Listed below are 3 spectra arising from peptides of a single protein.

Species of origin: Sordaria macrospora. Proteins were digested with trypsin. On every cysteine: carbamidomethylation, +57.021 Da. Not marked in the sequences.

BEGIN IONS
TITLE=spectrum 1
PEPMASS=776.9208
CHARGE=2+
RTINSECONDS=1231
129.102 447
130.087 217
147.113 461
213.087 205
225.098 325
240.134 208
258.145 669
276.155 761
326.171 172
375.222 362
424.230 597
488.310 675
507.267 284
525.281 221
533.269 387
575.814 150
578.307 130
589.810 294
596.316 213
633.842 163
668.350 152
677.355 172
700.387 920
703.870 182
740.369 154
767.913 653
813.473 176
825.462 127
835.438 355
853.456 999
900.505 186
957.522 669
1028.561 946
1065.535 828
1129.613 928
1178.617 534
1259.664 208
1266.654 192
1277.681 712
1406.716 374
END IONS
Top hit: KASHTAGSLPDLVEK
Confidence: secure
Runners-up: -
Peaks accounted for: {"y1": 147.113, "y2": 276.155, "y3": 375.222, "y4": 488.310, "y6": 700.387, "y7": 813.473, "y8": 900.505, "y9": 957.522, "y10": 1028.561, "y11": 1129.613, "y12": 1266.654, "y12++": 633.842, "y13++": 677.355, "b4": 424.230, "b5": 525.281, "b6": 596.316, "b8": 740.369, "b9": 853.456, "b11": 1065.535, "b11++": 533.269, "b12": 1178.617, "b12++": 589.810, "b13": 1277.681, "b14": 1406.716, "b14++": 703.870, "y1-H2O": 129.102, "y1-NH3": 130.087, "y2-H2O": 258.145, "y13-H2O++": 668.350, "b5-H2O": 507.267, "b6-H2O": 578.307, "b9-H2O": 835.438, "b13-H2O": 1259.664, "a9": 825.462, "precursor-H2O++": 767.913, "internal PD": 213.087, "internal SH": 225.098, "internal LPD": 326.171}

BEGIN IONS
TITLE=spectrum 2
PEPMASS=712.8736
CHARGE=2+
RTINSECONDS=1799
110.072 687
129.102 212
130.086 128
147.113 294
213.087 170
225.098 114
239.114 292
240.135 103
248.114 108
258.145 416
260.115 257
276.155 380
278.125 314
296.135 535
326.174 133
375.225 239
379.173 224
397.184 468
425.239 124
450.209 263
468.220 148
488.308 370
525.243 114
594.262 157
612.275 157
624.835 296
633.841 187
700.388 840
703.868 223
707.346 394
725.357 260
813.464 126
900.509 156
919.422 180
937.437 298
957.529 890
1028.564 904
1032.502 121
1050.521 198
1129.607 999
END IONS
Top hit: ASHTAGSLPDLVEK
Confidence: secure
Runners-up: -
Peaks accounted for: {"y1": 147.113, "y2": 276.155, "y3": 375.225, "y4": 488.308, "y6": 700.388, "y7": 813.464, "y8": 900.509, "y9": 957.529, "y10": 1028.564, "y11": 1129.607, "y12++": 633.841, "b3": 296.135, "b4": 397.184, "b5": 468.220, "b6": 525.243, "b7": 612.275, "b8": 725.357, "b10": 937.437, "b11": 1050.521, "y1-H2O": 129.102, "y1-NH3": 130.086, "y2-H2O": 258.145, "y12-H2O++": 624.835, "b3-H2O": 278.125, "b4-H2O": 379.173, "b5-H2O": 450.209, "b7-H2O": 594.262, "b8-H2O": 707.346, "b10-H2O": 919.422, "b11-H2O": 1032.502, "precursor-H2O++": 703.868, "internal PD": 213.087, "internal SH": 225.098, "internal HT": 239.114, "internal LPD": 326.174, "internal PDLV": 425.239, "imm. H": 110.072}

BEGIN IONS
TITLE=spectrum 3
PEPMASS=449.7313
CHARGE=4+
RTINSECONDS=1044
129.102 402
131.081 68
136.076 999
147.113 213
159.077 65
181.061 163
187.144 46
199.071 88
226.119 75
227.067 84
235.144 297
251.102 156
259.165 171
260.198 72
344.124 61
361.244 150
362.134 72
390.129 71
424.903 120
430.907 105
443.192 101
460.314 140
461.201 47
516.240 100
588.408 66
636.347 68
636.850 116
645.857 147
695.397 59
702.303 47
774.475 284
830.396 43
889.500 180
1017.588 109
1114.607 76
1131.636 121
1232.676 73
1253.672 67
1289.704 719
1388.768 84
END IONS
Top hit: EDYVGTNKDGEKVTLK
Confidence: secure
Runners-up: -
Peaks accounted for: {"y1": 147.113, "y2": 260.198, "y3": 361.244, "y4": 460.314, "y5": 588.408, "y7": 774.475, "y8": 889.500, "y9": 1017.588, "y10": 1131.636, "y11": 1232.676, "y12": 1289.704, "y13": 1388.768, "y1-H2O": 129.102, "y10-NH3": 1114.607, "y12-H2O++": 636.347, "y12-NH3++": 636.850, "b2-H2O": 227.067, "b3-H2O": 390.129, "internal GT-CO": 131.081, "internal GT": 159.077, "imm. Y": 136.076}

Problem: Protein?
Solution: Pathogen-related protein (SMACR_04517, A0A8S8ZL41).

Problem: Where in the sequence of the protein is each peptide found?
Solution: KASHTAGSLPDLVEK (63-77), ASHTAGSLPDLVEK (64-77), EDYVGTNKDGEKVTLK (181-196).

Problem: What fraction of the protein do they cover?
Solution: 13% of the sequence (31 out of 240 residues).